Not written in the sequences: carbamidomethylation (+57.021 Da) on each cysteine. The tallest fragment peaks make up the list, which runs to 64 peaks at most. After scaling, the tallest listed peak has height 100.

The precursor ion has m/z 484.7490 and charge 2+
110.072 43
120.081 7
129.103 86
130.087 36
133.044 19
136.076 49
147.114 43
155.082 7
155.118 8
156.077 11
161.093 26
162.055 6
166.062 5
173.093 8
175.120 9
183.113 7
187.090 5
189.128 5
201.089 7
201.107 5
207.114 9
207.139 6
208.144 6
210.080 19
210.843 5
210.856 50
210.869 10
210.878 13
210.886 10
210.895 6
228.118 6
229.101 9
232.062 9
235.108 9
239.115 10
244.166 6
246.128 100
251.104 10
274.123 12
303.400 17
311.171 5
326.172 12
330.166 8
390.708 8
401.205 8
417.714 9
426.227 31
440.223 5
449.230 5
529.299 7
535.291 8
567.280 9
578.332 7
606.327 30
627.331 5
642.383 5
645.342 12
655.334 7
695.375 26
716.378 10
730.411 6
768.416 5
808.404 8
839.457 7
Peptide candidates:
  CIKKDYAA [98%]
Calculated mass: 967.4797 Da; Error: +3.9 ppm; Matched intensity: 29%; Cleavages seen: 5 of 7; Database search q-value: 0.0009; Precursor neutral mass: 967.483 Da; Order taken from the database: C1-I2, K4-D5
Fragment assignments: {"133.044": "a1", "136.076": "Imm-Y", "161.093": "y2", "246.128": "a2", "274.123": "b2", "440.223": "b7^2+", "535.291": "int. KKDY", "567.280": "y5", "627.331": "b5-H2O", "645.342": "b5", "695.375": "y6", "808.404": "b6"}

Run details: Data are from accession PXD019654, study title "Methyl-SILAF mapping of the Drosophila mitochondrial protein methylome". Organism: Drosophila melanogaster. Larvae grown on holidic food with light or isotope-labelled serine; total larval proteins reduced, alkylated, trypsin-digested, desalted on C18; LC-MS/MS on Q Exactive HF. Protease for the digest: trypsin. Fragmentation = HCD.